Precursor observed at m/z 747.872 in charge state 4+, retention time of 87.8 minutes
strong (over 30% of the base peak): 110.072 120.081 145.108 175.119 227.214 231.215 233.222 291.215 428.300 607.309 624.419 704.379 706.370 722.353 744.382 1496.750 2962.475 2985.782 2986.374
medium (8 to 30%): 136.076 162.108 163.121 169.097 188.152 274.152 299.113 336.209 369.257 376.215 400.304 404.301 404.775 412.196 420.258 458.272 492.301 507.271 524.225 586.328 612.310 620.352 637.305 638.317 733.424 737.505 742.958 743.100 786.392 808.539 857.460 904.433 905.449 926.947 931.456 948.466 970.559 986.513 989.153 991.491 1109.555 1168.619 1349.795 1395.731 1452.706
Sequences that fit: {"[+144.1021]-QLLDHAAENSYGLPAFNVNNLEQMR": 0.90}
Formula: C127[13C]3H202N37[15N]O41S
Calculated mass: 2987.4681 Da
Cleavages seen: 6 of 24
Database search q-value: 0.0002
From protein: Fructose-1,6-bisphosphate aldolase (fda, A0A1D3HPF5)
Protein positions: 8-32
Order not shown by the fragments: Q1-H5, A6-N9, Y11-G12, L13-V18, N19-M24
What each peak is:
175.119: y1
904.433: y7
926.947: y16++
376.215: b5++
612.310: b10++
722.353: b12++
110.072: immonium H
120.081: immonium F
136.076: immonium Y
145.108: whole tag

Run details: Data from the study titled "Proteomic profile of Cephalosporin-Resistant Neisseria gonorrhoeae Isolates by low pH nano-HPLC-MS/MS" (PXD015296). Organism: Neisseria gonorrhoeae. The sample: material: cells; medium: GC agar; time: 20 h growth; extract: whole-cell lysate, tryptic peptides; itraq channels: reference strain ATCC 49226 (114) and three cephalosporin-resistant clinical isolates (115, 116, 117). Protein digestion was performed with trypsin. Run on Q Exactive.